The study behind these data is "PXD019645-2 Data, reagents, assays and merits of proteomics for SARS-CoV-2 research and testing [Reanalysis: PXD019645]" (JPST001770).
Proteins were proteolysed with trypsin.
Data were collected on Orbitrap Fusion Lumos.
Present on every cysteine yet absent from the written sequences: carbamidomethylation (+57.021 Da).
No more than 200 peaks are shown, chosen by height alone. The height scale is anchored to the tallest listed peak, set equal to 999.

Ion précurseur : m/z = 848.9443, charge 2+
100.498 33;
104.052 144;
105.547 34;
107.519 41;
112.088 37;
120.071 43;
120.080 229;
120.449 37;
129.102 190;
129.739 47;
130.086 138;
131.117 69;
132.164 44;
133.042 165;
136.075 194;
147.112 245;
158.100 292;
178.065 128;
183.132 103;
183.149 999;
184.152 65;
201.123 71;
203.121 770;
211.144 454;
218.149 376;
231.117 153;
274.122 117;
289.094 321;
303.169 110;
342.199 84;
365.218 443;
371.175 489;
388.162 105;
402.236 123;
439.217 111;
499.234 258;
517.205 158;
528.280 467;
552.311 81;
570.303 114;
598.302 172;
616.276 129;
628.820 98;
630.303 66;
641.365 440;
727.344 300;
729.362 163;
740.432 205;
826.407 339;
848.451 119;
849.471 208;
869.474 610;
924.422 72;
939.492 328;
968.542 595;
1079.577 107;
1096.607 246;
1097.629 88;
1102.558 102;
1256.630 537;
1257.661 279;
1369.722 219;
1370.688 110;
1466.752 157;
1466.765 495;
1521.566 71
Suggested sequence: MVPLCQVEVLYFAK
Confidence in the match: 0.99
Modifications: only the fixed ones | Chemical formula: C79H125N17O20S2 | Error: +0.7 ppm | Explained intensity: 74% | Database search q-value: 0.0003 | Observed mass: 1695.874 Da
What each peak is:
183.15  internal PL-CO
203.12  a2
869.47  y7
968.54  y8
1256.63  y10
1466.77  y12
371.18  internal PLC
528.28  y4
211.14  internal PL
365.22  y3
641.37  y5
218.15  y2
289.09  internal CQ
727.34  internal PLCQVE
499.23  internal PLCQ
1096.61  y9
147.11  y1
120.08  immonium F
1369.72  y11
740.43  y6
136.08  immonium Y
129.10  y1-H2O
598.30  internal PLCQV
133.04  immonium C(cam)
517.21  internal CQVE
231.12  b2
104.05  immonium M
130.09  y1-NH3
274.12  internal LC
1079.58  y9-NH3
388.16  internal CQV
628.82  y10++
342.20  internal EVL
201.12  y2-NH3
184.15  internal PL-CO 13C